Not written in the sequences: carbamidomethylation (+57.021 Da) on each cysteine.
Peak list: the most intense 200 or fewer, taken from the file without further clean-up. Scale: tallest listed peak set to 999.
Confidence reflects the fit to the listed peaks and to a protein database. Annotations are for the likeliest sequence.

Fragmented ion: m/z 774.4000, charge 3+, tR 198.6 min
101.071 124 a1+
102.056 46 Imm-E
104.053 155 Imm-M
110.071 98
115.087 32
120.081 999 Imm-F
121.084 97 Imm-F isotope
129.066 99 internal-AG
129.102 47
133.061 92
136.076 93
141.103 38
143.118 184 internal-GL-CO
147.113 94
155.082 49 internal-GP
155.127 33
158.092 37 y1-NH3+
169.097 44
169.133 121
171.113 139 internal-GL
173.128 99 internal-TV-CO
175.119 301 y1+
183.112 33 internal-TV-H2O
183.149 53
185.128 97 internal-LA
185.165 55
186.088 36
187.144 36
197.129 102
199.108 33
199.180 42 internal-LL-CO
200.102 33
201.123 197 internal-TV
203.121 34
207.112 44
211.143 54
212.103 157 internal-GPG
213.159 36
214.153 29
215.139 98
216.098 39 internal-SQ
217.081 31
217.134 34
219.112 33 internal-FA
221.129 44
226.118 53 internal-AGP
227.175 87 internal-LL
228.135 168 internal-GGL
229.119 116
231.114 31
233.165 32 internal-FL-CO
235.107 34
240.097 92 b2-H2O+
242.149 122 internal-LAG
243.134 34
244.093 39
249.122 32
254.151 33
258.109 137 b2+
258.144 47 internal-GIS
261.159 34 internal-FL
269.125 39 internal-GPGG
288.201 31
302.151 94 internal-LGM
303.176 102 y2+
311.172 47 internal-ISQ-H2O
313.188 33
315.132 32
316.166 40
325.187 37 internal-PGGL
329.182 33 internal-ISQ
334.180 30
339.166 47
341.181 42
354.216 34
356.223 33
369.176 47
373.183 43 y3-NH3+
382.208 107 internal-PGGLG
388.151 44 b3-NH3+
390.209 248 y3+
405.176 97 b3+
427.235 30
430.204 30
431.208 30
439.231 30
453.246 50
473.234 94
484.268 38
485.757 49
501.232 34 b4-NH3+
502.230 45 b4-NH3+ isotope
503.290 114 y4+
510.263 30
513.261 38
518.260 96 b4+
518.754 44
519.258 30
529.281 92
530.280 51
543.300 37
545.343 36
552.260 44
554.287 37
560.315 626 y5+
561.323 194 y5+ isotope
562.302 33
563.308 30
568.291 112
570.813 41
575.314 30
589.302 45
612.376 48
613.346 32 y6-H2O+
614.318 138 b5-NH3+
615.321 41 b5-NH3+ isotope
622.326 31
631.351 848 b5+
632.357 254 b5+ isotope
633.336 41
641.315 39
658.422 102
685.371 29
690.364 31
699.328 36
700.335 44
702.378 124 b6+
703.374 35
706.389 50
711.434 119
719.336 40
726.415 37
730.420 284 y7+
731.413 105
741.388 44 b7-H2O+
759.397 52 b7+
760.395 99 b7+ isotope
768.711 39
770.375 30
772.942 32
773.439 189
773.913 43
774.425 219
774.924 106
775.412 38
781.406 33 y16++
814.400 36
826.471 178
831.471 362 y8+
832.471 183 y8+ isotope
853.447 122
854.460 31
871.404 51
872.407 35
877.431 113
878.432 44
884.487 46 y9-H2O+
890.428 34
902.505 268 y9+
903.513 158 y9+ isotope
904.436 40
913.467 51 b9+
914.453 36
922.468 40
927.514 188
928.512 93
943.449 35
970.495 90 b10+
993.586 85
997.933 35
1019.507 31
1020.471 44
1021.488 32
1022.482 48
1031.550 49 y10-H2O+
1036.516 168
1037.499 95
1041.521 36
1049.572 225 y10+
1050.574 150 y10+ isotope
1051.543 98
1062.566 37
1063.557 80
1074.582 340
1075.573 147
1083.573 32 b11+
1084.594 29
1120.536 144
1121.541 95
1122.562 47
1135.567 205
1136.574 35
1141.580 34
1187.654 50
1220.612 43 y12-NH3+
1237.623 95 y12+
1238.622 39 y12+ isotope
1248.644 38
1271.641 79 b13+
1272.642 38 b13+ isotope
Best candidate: QEFLLAGPGGLGMFATVAGISQR picked at isotope +1, strong
Modifications: none; Molecular formula: C104H166N28O30S; Calculated mass: 2319.2045 Da; Intensity explained: 55%; Cleavages seen: 18 of 22; Protein match: Transforming growth factor-beta receptor-associated protein 1 (TGFBRAP1, Q8WUH2); Location: 219-241; Stretches of unproven order: Q1-E2, P8-G9, G12-M13, V17-A18

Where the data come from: Sampled organism(s): Homo sapiens. Protease for the digest: trypsin. Peptides were fragmented with HCD.